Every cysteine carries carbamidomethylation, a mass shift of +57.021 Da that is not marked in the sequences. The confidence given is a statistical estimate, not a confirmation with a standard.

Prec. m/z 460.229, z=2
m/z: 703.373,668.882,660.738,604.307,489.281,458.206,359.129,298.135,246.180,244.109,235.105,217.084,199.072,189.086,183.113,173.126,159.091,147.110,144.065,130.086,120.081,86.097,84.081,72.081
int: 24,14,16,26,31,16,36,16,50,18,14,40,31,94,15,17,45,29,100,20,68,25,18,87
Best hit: DTVDGWVK
Estimated confidence: 0.99
Theoretical neutral mass: 918.4447 Da
Intensity explained: 62%
Cleavages seen: 5 of 7
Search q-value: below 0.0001
Source protein: Tyrosine--tRNA ligase (tyrS, Q04I74)
Protein positions: 92-99
Taxon: Streptococcus pneumoniae
Measured neutral mass: 918.443 Da
Order not shown by the fragments: D1-T2, G5-W6
Fragment assignments: 72.081 = immonium V, 84.081 = immonium K-NH3, 130.086 = y_1-NH3, 147.110 = y_1, 159.091 = immonium W, 189.086 = a_2, 199.072 = b_2-H2O, 217.084 = b_2, 244.109 = int GW, 246.180 = y_2, 298.135 = b_3-H2O, 489.281 = y_4, 604.307 = y_5, 703.373 = y_6

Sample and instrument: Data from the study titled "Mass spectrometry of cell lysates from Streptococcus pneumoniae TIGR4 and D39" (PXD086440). Species in the dataset: Streptococcus pneumoniae TIGR4 and Streptococcus pneumoniae D39. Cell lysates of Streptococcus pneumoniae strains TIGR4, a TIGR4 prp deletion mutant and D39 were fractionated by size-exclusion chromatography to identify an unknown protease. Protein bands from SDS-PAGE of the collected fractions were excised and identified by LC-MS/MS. Sample details: strain: D39; genotype: wild type; material: cell lysate; extract: size-exclusion fractions 4-5, >10 kDa, SDS-PAGE band. enzyme=trypsin. The mass spectrometer was Q Exactive HF.